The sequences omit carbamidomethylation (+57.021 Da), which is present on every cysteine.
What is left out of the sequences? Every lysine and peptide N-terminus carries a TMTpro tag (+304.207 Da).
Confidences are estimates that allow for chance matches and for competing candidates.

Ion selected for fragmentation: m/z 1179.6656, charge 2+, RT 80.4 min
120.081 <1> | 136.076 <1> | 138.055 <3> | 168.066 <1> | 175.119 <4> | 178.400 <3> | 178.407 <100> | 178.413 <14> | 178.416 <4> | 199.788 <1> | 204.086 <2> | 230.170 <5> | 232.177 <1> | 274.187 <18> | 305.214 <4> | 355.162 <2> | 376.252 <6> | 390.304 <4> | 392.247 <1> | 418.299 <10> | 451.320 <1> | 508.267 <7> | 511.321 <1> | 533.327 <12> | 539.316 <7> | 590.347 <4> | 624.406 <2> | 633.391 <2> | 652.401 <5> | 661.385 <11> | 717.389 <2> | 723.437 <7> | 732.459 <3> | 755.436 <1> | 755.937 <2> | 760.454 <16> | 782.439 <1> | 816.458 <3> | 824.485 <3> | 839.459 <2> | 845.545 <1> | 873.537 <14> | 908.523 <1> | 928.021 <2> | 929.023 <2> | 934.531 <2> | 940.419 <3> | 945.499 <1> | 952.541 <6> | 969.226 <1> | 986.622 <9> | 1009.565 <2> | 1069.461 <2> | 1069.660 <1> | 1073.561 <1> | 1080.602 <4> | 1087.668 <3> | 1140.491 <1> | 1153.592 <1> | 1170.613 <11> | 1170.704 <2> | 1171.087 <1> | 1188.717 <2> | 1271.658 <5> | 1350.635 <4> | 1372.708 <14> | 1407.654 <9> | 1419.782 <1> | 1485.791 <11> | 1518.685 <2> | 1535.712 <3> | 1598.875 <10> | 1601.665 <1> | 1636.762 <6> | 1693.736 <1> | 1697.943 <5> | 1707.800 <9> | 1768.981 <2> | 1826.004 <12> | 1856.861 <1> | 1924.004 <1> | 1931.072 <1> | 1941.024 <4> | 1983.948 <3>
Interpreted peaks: {"175.119": "y1", "274.187": "y2", "305.214": "whole tag", "355.162": "PQE internal", "390.304": "a1", "418.299": "b1", "533.327": "b2", "590.347": "b3", "633.391": "a4", "661.385": "b4", "717.389": "y6", "732.459": "a5", "760.454": "b5", "816.458": "y7", "845.545": "a6", "873.537": "b6", "945.499": "y8", "986.622": "b7", "1069.660": "b8-18", "1073.561": "y9", "1087.668": "b8", "1153.592": "y10-17", "1170.613": "y10", "1170.704": "b9-18", "1188.717": "b9", "1271.658": "y11", "1372.708": "y12", "1485.791": "y13", "1598.875": "y14", "1697.943": "y15", "1768.981": "y16", "1826.004": "y17", "1924.004": "y18-17", "1941.024": "y18"}
Ranked matches:
#1 IDGAVIITTPQEVSLQDVR	0.99
Mods: only the fixed ones
Calculated mass: 2357.3127 Da
Taxon: Homo sapiens
Neutral mass: 2357.317 Da

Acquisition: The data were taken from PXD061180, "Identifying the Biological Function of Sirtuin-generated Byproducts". The sample derives from Homo sapiens. The sample: strain: HCT116; material: cell lysate; extract: soluble fraction after 48-58 °C heat gradient; multiplexed treatments: water control, O-acetyl-ADP-ribose, ADP-ribose, nicotinamide, NAD, AMP (1 mM each). For digestion, trypsin was used. Fragment spectra were generated by HCD and measured on Orbitrap Fusion Lumos.